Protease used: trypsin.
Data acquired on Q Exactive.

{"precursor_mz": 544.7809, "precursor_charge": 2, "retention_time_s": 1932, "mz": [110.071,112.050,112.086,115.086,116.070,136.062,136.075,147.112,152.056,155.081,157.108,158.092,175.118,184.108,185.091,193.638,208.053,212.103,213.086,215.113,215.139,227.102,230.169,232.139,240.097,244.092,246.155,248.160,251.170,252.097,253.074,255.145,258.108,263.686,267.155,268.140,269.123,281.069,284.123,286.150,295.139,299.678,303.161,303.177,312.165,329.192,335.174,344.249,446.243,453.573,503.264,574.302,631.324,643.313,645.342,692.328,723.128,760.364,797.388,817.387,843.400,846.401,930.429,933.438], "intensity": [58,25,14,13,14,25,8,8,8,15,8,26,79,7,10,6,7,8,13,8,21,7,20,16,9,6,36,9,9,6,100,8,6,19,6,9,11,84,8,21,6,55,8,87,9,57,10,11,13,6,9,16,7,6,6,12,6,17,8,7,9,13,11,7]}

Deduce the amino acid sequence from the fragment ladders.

A precursor at m/z 544.7809 with charge 2+ means a neutral mass of 1087.547 Da.

With water plus a proton (19.018) as the starting point, the y ladder from the C-terminus reads:
y1 175.118: +156.100 = R
y3 329.192: +154.074 = maybe G + P; order not shown
y ion 643.313: +314.121 = maybe Q + W; order not shown
What is left from the last y ion to MH+: 445.24 = maybe D + T, or E + S, after taking off the terminal +229.16; order not shown

Reading the b ions from the N-terminus, with a proton (1.007) as the start:
b2 446.243: +445.236 = maybe D + T, or E + S, after taking off the terminal +229.16; order not shown
b3 574.302: +128.059 = Q
b4 645.342: +71.040 = A
b5 760.364: +115.022 = D
b6 817.387: +57.023 = G
What is left from the last b ion to MH+ less water: 253.16 = maybe P + R; order not shown

Across the two ladders, b 817.387 to the complement of y 175.118: 97.06 = P

What the steps support is (445.236 Da)QADGPR; they leave the rest open.

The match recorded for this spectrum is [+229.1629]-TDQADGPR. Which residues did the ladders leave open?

445.236: [+229.1629]-TD, 445.238 by calculation
The whole peptide comes to 1087.546 Da, against 1087.547 measured.

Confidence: firm
Fragment ions:
112.086 Imm-R-NH3
157.108 y1-H2O
158.092 y1-NH3
175.118 y1
230.169 whole tag
244.092 ADG internal
255.145 y2-NH3
312.165 y3-NH3
329.192 y3
446.243 b2
574.302 b3
643.313 y6
645.342 b4
760.364 b5
817.387 b6